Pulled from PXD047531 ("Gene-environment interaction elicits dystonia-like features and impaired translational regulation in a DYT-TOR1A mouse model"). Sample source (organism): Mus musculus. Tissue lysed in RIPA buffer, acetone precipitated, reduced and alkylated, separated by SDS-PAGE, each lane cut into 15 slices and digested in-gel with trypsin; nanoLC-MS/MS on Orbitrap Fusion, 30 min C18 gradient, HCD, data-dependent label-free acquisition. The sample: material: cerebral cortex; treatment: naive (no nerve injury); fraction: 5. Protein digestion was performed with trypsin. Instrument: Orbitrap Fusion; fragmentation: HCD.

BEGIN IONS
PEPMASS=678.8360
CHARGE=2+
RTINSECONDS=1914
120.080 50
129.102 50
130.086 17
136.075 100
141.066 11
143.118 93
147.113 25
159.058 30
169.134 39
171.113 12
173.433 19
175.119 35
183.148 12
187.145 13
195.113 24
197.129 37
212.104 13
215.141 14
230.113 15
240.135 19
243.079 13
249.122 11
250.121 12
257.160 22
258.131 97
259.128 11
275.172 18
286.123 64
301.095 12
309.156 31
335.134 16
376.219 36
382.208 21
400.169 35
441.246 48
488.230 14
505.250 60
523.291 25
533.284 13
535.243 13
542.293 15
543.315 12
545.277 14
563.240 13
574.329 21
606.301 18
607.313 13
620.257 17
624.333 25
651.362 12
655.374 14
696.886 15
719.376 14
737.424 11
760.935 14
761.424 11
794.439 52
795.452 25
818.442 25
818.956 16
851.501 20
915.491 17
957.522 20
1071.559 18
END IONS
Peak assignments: 147.113 (y1) | 275.172 (y2) | 376.219 (y3) | 523.291 (y4) | 624.333 (y5) | 737.424 (y6) | 794.439 (y7) | 957.522 (y8) | 1071.559 (y9) | 286.123 (b2) | 400.169 (b3) | 563.240 (b4) | 620.257 (b5) | 129.102 (y1-H2O) | 130.086 (y1-NH3) | 257.160 (y2-H2O) | 607.313 (y5-NH3) | 258.131 (a2) | 335.134 (NYG internal) | 120.080 (F immonium) | 136.075 (Y immonium)
Suggested sequence: (+26.02)-VC(+57.02)NYGLTFTQK
Confidence: 90%
Modified residues: an acetaldehyde adduct on the N-terminus and carbamidomethylation on C2
Calculated mass: 1355.6544 Da
Intensity explained: 44%
Organism: Mus musculus
Order not fixed by the main ion series: V1-C2